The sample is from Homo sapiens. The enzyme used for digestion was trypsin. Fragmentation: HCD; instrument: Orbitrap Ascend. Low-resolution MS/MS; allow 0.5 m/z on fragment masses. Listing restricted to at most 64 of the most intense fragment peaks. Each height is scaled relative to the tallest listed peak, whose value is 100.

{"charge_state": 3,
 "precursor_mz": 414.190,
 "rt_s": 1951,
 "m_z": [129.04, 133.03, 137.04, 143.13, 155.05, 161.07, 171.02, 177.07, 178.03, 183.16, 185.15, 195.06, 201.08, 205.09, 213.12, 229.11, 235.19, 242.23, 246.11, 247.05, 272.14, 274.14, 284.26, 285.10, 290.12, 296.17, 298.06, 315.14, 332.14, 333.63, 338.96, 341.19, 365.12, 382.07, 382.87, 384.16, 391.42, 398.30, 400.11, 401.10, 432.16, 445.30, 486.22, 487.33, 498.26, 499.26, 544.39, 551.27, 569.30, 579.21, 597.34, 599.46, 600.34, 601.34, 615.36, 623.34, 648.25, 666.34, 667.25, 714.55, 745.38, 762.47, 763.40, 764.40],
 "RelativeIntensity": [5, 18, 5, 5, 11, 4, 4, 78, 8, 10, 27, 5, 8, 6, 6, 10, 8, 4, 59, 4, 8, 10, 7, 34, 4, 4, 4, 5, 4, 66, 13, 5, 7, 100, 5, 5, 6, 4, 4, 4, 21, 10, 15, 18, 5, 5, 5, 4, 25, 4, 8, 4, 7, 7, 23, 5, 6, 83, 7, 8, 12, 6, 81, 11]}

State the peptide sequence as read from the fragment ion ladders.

The precursor appears at m/z 414.190 with charge 3+; its neutral mass is 1239.548 Da.

y ladder as read from the C-terminus, with water plus a proton (19.018) as the base:
y? 185.15: +166.13 = residues left unassigned
y? 272.14: +86.99 = S
y? 432.16: +160.02 = C(+57.02)
y? 569.30: +137.14 = H
y? 666.34: +97.04 = P
y? 763.40: +97.06 = P
From the last y ion to the intact peptide (MH+): 477.16 = residues left unassigned

b series, N-terminal end first, starting from the mass of a proton (1.007):
b2 205.09: +204.08 = possibly F + G, or G + M(+15.99)
b3 365.12: +160.03 = C(+57.02)

Joining the ladders at b 365.12 and y 763.40: 113.04 = L/I

These singly charged ions give only part of the sequence: <gap 204.08>C[+57.0215]LPPHC[+57.0215]S<gap 166.13>. L = Leu or Ile.

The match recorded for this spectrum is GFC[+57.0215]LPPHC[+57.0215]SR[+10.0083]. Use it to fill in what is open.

Gap 204.08 -> GF (204.090)
Gap 166.13 -> R[+10.0083] (166.109)
Its calculated mass is 1239.552 Da, and the precursor gives 1239.548.

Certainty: confident
Interpreted peaks: [(382.07, "y6++"), (666.34, "y5+"), (763.40, "y6+"), (177.07, "a2+"), (333.63, "y5++"), (285.10, "y4++"), (185.15, "y1+"), (569.30, "y4+"), (432.16, "y3+"), (745.38, "y6-H2O+"), (764.40, "y6+ isotope"), (183.16, "b3++"), (272.14, "y2+"), (365.12, "b3+"), (667.25, "y5+ isotope"), (205.09, "b2+"), (551.27, "y4-H2O+")]